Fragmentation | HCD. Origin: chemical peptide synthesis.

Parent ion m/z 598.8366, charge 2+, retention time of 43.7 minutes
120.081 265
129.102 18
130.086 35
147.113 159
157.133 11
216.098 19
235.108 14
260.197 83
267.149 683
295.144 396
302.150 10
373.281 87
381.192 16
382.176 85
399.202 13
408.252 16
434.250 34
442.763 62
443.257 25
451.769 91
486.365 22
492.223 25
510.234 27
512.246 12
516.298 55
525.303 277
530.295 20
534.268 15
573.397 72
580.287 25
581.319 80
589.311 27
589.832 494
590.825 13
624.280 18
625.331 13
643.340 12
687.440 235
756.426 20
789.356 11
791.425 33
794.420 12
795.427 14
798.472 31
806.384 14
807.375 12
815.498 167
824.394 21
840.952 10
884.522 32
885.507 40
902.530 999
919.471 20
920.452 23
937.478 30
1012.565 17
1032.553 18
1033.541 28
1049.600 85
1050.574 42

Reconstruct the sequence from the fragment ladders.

Precursor m/z 598.8366 at 2+ works out to 1195.659 Da neutral mass.

Beginning at water plus a proton (19.018), read the y ions from the C-terminus:
y1 147.113: +128.095 = K
y2 260.197: +113.084 = L/I
y3 373.281: +113.084 = L/I
y4 486.365: +113.084 = L/I
y5 573.397: +87.032 = S
y6 687.440: +114.043 = N
y7 815.498: +128.058 = Q
y8 902.530: +87.032 = S
y9 1049.600: +147.070 = F
What remains between the final y ion and the whole peptide (MH+)? 147.07 = F

b ladder from the N-terminus, baseline proton = 1.007:
b2 295.144: +294.137 = a gap consistent with F + F
b3 382.176: +87.032 = S
b4 510.234: +128.058 = Q
b5 624.280: +114.046 = N
b7 824.394: +200.114 = perhaps L/I + S, or T + V (order unknown)
b8 937.478: +113.084 = L/I
From the final b ion to the full peptide (MH+, water subtracted): 241.18 = perhaps K + L/I (order unknown)

The matched sequence, FFSQNSILIK, has a theoretical mass of 1195.660 Da. The mass differences alone cannot distinguish L from I.

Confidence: 99%
Marked peaks: F immonium (120.081); y1-H2O (129.102); y1-NH3 (130.086); y1 (147.113); int. SQ (216.098); int. FS (235.108); y2 (260.197); a2 (267.149); b2 (295.144); y3 (373.281); b3 (382.176); y7++ (408.252); y8-H2O++ (442.763); y8-NH3++ (443.257); y8++ (451.769); y4 (486.365); b4-H2O (492.223); b4 (510.234); y9-H2O++ (516.298); y9++ (525.303); y5 (573.397); p-H2O++ (589.832); b5 (624.280); y6 (687.440); y7-NH3 (798.472); b7-H2O (806.384); b7-NH3 (807.375); y7 (815.498); b7 (824.394); y8-H2O (884.522); y8-NH3 (885.507); y8 (902.530); b8-H2O (919.471); b8-NH3 (920.452); b8 (937.478); b9-H2O (1032.553); b9-NH3 (1033.541); y9 (1049.600)